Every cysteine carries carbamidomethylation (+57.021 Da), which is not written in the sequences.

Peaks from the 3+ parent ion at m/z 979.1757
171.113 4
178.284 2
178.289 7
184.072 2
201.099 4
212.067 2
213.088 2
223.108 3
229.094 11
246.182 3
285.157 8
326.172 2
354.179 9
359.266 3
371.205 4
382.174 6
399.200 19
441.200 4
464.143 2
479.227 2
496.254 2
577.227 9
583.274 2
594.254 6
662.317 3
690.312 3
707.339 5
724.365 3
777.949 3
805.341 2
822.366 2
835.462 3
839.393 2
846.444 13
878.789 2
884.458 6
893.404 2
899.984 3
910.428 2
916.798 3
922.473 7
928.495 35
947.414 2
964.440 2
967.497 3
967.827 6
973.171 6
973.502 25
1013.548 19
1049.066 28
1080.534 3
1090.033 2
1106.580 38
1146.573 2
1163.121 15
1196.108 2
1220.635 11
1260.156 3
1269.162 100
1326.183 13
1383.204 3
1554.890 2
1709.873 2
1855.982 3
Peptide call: GLNNPDLDAAVGEDLAQQLRDELELVK, probability 0.99
Modified residues: none
Formula: C125H207N35O46
Theoretical neutral mass: 2934.4934 Da
Intensity explained: 84%
Backbone bonds with an ion: 14 of 26
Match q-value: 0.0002
Taxon: Escherichia coli
Residues the ladder does not order: G1-L2, A10-V11, L15-E24, V26-K27
Ions assigned: 171.11: b2 | 201.10: int. NN-CO | 213.09: int. PD | 229.09: int. NN | 246.18: y2 | 285.16: b3 | 326.17: int. PDL | 359.27: y3 | 371.21: a4 | 382.17: b4-NH3 | 399.20: b4 | 441.20: int. PDLD | 479.23: b5-NH3 | 496.25: b5 | 583.27: int. PDLDAA | 594.25: b6-NH3 | 707.34: b7-NH3 | 724.37: b7 | 777.95: y13²⁺ | 822.37: b8-NH3 | 835.46: y14²⁺ | 839.39: b8 | 884.46: y24³⁺ | 893.40: b9-NH3 | 899.98: y15²⁺ | 910.43: b9 | 922.47: y25³⁺ | 928.50: y16²⁺ | 964.44: b10-NH3 | 973.17: parent-H2O³⁺ | 973.50: parent-NH3³⁺ | 1013.55: y18²⁺ | 1049.07: y19²⁺ | 1080.53: b11 | 1106.58: y20²⁺ | 1163.12: y21²⁺ | 1220.64: y22²⁺ | 1260.16: y23-H2O²⁺ | 1269.16: y23²⁺ | 1326.18: y24²⁺ | 1383.20: y25²⁺ | 1554.89: y13 | 1855.98: y16

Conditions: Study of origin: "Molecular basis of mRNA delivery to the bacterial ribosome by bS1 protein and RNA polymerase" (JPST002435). Material from Escherichia coli was analysed. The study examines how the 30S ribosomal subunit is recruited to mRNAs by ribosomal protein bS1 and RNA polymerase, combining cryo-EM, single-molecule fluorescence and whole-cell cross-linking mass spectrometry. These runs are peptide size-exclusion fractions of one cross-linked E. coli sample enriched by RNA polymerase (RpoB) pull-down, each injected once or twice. Recorded for this sample: fraction: peptide SEC fraction 6. The protease used was trypsin. Spectra from Orbitrap Fusion Lumos, fragmentation method HCD.